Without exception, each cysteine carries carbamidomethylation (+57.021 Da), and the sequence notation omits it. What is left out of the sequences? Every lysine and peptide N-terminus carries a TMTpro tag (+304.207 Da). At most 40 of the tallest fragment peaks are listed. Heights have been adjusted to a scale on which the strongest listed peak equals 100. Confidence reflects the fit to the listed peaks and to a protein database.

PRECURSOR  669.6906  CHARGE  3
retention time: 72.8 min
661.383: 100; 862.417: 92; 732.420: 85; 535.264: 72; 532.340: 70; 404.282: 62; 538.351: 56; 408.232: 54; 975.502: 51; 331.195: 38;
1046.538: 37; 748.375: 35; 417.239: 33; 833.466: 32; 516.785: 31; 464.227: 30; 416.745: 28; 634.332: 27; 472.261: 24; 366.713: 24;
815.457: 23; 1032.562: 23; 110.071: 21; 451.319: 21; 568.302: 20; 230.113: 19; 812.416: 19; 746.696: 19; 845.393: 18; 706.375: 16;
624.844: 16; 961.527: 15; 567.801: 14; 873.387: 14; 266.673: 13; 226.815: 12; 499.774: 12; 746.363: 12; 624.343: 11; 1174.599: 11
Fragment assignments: 464.227 = y(4) | 535.264 = y(5) +A | 634.332 = y(6) +V | 748.375 = y(7) +N | 862.417 = y(8) +N | 975.502 = y(9) +I | 1046.538 = y(10) +A | 1174.599 = y(11) +Q | 404.282 = b(1) +V | 532.340 = b(2) +Q | 661.383 = b(3) +E | 732.420 = b(4) +A | 833.466 = b(5) +T | 961.527 = b(6) +Q | 1032.562 = b(7) +A | 845.393 = y(8)-NH3 | 815.457 = b(5)-H2O | 230.113 = TQ internal
Candidate: VQEATQAINNVAGTMR [99%]
Mods: only the fixed ones
Calculated mass: 2006.0540 Da
Precursor mass error: -2.0 ppm
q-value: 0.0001
From protein: Uncharacterized protein (Bd0523, Q6MQE7)

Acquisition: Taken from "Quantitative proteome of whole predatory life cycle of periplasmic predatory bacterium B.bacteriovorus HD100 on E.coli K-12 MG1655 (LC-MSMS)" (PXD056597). The material is from Bdellovibrio bacteriovorus HD100. The sample: strain: HD100 and K-12 MG1655; material: cell pellet; genotype: wild type; medium: Ca/HEPES buffer. Digestion protease: trypsin. Which instrument? Orbitrap Fusion Lumos.